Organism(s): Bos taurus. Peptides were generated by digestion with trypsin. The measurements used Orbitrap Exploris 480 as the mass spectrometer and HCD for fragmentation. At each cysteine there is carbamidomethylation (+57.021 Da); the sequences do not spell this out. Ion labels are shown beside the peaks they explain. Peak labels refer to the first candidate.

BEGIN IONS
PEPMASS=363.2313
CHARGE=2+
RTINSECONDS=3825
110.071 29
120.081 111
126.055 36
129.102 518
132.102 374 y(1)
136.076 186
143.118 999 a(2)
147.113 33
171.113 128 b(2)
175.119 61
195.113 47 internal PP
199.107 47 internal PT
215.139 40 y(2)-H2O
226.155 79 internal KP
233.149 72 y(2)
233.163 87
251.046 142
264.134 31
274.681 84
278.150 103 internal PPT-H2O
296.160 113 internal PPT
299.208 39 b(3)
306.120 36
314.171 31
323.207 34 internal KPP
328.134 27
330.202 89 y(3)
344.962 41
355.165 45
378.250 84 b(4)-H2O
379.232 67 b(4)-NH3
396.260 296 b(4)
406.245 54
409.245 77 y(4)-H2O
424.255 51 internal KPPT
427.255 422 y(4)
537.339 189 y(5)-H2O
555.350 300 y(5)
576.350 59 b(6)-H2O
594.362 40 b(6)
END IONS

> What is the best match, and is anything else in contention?
  GLKPPTL, probability 98%

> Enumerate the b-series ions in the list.
b2, b3, b4 and b6.